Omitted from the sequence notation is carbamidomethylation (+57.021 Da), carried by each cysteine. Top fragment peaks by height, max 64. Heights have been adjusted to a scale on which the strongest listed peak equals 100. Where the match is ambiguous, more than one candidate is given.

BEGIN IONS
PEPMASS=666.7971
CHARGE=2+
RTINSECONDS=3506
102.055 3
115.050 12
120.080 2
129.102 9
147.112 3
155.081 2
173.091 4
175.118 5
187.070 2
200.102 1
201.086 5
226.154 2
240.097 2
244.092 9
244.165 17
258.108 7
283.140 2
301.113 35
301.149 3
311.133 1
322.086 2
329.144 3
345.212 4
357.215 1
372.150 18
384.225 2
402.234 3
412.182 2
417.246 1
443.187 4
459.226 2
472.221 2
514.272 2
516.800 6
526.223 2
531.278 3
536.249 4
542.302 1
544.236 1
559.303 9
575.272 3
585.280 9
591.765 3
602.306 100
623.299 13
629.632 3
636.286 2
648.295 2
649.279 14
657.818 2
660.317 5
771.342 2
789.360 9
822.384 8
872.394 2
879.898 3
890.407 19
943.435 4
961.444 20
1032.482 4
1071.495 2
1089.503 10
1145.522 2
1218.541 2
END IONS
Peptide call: [+43.0058]-AEGAATEEEGTPK
ID confidence: almost certain, 99%
Calculated monoisotopic mass: 1331.5841 Da
Backbone bonds with an ion: 12 of 12
Organism: Homo sapiens
Measured neutral mass: 1331.580 Da
Peak identities: 102.055 [immonium E], 115.050 [b(1)], 129.102 [y(1)-H2O], 147.112 [y(1)], 155.081 [AT-H2O internal], 173.091 [AT internal], 187.070 [EG internal], 200.102 [GAA internal], 226.154 [y(2)-H2O], 240.097 [EGA-H2O internal], 244.092 [b(2)], 244.165 [y(2)], 258.108 [EGA internal], 301.113 [b(3)], 301.149 [GAAT internal], 329.144 [EGAA internal], 345.212 [y(3)], 372.150 [b(4)], 384.225 [y(4)-H2O], 402.234 [y(4)], 443.187 [b(5)], 472.221 [y(9)-H2O 2+], 526.223 [b(6)-H2O], 531.278 [y(5)], 536.249 [y(11)-H2O 2+], 544.236 [b(6)], 660.317 [y(6)], 771.342 [y(7)-H2O], 789.360 [y(7)], 872.394 [y(8)-H2O], 890.407 [y(8)], 943.435 [y(9)-H2O], 961.444 [y(9)], 1032.482 [y(10)], 1071.495 [y(11)-H2O], 1089.503 [y(11)], 1218.541 [y(12)]

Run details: Taxonomy: Homo sapiens. Sample conditions: material: cell line; strain: 59M. Digestion of the proteins employed trypsin. The data were collected using HCD fragmentation.